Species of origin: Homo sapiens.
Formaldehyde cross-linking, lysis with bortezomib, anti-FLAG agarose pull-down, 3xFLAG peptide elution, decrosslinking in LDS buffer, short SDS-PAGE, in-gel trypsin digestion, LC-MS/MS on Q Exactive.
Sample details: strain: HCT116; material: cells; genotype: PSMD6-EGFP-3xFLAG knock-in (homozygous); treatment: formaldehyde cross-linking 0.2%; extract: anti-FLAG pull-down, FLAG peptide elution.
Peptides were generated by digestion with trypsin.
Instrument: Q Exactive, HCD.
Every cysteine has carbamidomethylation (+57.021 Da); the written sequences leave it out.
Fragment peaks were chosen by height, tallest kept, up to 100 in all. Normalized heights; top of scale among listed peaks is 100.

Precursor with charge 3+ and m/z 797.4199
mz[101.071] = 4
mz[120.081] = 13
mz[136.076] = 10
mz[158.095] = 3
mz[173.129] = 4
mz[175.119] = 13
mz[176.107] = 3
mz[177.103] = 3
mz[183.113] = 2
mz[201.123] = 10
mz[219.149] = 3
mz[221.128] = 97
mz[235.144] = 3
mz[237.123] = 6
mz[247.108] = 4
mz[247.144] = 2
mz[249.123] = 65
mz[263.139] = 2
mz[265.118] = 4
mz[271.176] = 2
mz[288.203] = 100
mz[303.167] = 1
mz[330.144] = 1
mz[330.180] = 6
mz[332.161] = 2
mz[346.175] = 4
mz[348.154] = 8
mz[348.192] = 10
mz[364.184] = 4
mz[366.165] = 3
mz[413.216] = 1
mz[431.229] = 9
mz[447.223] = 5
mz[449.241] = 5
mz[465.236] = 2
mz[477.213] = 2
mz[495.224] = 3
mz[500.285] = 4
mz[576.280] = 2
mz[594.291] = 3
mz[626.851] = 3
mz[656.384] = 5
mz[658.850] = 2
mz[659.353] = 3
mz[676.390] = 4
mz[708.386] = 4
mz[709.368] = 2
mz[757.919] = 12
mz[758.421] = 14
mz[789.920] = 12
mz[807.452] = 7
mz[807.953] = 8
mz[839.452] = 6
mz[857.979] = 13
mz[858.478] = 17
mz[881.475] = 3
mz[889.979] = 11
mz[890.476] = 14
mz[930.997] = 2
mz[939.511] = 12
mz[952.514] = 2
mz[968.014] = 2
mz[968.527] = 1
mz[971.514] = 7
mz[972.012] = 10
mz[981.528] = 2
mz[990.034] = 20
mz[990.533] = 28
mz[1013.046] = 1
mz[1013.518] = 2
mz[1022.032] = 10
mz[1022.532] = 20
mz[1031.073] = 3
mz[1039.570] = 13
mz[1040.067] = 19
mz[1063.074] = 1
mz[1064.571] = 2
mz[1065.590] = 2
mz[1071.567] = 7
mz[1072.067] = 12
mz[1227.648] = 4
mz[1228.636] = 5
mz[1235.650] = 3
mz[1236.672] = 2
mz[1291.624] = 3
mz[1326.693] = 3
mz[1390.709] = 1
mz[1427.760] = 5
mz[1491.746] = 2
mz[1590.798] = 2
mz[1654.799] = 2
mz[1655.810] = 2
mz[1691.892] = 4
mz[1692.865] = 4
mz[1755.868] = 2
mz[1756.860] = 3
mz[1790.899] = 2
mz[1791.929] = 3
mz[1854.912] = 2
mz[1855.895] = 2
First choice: TFVTYTVYVSM(+15.99)IALERPDLR
ID confidence: firm
Monoisotopic mass: 2389.2352 Da | Matched intensity: 87% | Bonds covered: 12 of 19 | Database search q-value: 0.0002 | Protein: 26S proteasome non-ATPase regulatory subunit 6 (PSMD6, Q15008) | Location: 218-237 | Protein's organism: Homo sapiens | Residues whose order the peaks leave open: T1-F2, S10-E15, P17-D18
Labelled peaks: 120.081 [imm. F], 136.076 [imm. Y], 158.095 [y1-NH3], 173.129 [internal VT-CO], 175.119 [y1], 183.113 [internal VT-H2O], 201.123 [internal VT], 219.149 [internal FV-CO], 221.128 [a2], 235.144 [internal VY-CO], 237.123 [internal TY-CO], 247.108 [internal TY-H2O], 247.144 [internal FV], 249.123 [b2], 263.139 [internal VY], 265.118 [internal TY], 271.176 [y2-NH3], 288.203 [y2], 330.180 [b3-H2O], 346.175 [internal VTY-H2O], 348.154 [internal TYT-H2O], 348.192 [b3], 364.184 [internal VTY], 366.165 [internal TYT], 431.229 [b4-H2O], 449.241 [b4], 465.236 [internal VTYT], 500.285 [y4], 594.291 [b5-H2O], 626.851 [y11-CH4SO++], 656.384 [y5], 658.850 [y11++], 659.353 [y11++ M+1], 676.390 [y12-CH4SO++], 708.386 [y12++], 757.919 [y13-CH4SO++], 758.421 [y13-CH4SO++ M+1], 789.920 [y13++], 807.452 [y14-CH4SO++], 807.953 [y14-CH4SO++ M+1], 839.452 [y14++], 857.979 [y15-CH4SO++], 858.478 [y15-CH4SO++ M+1], 889.979 [y15++], 890.476 [y15++ M+1], 939.511 [y16-CH4SO++], 952.514 [y8-NH3], 971.514 [y16++], 972.012 [y16++ M+1], 990.034 [y17-CH4SO++], 990.533 [y17-CH4SO++ M+1], 1013.518 [y17-NH3++], 1022.032 [y17++], 1022.532 [y17++ M+1], 1039.570 [y18-CH4SO++], 1040.067 [y18-CH4SO++ M+1], 1071.567 [y18++], 1072.067 [y18++ M+1]